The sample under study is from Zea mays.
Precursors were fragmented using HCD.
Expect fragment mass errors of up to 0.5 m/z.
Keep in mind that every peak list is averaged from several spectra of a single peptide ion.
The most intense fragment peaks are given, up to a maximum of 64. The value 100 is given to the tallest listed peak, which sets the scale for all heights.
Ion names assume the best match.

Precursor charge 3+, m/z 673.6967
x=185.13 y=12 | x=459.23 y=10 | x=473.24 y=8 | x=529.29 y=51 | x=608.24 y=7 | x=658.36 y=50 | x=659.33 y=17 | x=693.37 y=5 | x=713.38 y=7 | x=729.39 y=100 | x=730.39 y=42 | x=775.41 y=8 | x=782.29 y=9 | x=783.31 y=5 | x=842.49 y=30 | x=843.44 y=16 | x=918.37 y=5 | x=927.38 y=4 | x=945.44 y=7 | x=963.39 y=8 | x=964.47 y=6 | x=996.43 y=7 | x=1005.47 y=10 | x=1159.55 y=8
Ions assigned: 729.39 = y7, 529.29 = y5, 658.36 = y6, 730.39 = y7 iso1, 842.49 = y8, 659.33 = y6 iso1, 843.44 = y8 iso1, 1005.47 = y9, 1159.55 = b11-18, 996.43 = b10-18, 693.37 = b7-18, 927.38 = b9
Best candidate: LTPQIASESSYIAEAGLLR 90%
Formula: C89H147N23O30 | Calculated monoisotopic mass: 2018.0684 Da | Share of listed intensity explained: 79% | Protein match: DNA-directed RNA polymerase subunit beta (rpoB, P16023) | Taxon: Zea mays